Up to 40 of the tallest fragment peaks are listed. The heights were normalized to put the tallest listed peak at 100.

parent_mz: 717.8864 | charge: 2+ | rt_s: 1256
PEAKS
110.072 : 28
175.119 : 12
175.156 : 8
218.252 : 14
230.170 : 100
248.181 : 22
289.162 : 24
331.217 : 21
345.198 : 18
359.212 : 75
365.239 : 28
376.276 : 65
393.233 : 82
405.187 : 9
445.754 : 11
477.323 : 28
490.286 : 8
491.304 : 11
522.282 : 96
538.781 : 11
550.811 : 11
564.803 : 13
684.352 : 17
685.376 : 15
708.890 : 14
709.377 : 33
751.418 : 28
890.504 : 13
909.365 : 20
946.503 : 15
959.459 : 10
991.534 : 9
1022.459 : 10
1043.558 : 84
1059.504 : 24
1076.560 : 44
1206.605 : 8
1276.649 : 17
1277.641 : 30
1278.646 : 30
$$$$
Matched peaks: 230.170 -> tag ion | 331.217 -> a1 | 359.212 -> b1 | 376.276 -> y1 | 491.304 -> y2 | 538.781 -> y7++ | 684.352 -> b4 | 709.377 -> p-NH3++ | 751.418 -> y4 | 1059.504 -> b7 | 1076.560 -> y7
Candidate peptides:
- (+229.16)-EPNNPYDK(+229.16), 95%
Theoretical neutral mass: 1433.7556 Da
Precursor mass error: +1.8 ppm
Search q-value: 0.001
Protein match: Helicase-like transcription factor (Hltf, A0A8I6AF43)
Protein's organism: Rattus norvegicus

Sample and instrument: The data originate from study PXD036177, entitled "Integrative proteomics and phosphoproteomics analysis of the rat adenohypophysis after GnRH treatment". The sample was obtained from Rattus norvegicus. Sample conditions: material: adenohypophysis; multiplexed conditions: negative control and GnRH (gonadorelin) treated. Digest: trypsin. Spectra were recorded on Q Exactive HF using HCD fragmentation.